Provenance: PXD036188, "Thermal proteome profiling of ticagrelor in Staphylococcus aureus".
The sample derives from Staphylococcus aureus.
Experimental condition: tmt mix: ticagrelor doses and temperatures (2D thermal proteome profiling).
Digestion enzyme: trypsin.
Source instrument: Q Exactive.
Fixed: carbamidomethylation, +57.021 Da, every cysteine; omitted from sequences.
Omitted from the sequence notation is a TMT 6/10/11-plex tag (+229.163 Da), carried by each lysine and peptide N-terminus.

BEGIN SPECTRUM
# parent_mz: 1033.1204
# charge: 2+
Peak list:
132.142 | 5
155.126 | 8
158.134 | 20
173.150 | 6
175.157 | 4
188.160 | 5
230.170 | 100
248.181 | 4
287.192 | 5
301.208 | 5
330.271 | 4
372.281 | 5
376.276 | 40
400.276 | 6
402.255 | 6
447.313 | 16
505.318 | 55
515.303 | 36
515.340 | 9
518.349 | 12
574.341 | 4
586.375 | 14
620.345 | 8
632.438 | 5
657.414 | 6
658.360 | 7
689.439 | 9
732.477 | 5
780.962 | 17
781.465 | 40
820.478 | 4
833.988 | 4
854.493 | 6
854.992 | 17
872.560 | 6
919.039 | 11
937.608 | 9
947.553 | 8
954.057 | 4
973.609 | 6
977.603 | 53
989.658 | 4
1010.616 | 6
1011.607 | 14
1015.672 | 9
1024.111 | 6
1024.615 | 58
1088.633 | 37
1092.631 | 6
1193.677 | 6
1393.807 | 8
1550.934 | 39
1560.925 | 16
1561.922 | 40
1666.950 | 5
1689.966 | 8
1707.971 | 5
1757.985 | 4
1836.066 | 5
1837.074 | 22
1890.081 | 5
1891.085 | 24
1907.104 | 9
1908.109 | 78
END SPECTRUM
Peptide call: KPTSTDKDQ(deam)K
Probability correct: 99%
Modified residues: deamidation on Q9 | Chemical formula: C79[13C]16H161N17[15N]4O28 | Matched intensity: 42% | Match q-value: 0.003 | Precursor neutral mass: 2064.226 Da | Order not shown by the fragments: K1-S4
Fragment ions: whole tag = 230.170; y(1) = 376.276; y(2) = 505.318; int(TDK) = 574.341; y(3) = 620.345; b(8) 2+ = 780.962; b(4) = 872.560; b(5) = 973.609; y(4) = 977.603; precursor-H2O 2+ = 1024.111; precursor-NH3 2+ = 1024.615; b(6) = 1088.633; y(5) = 1092.631; y(6) = 1193.677; b(8) = 1560.925; b(9) = 1689.966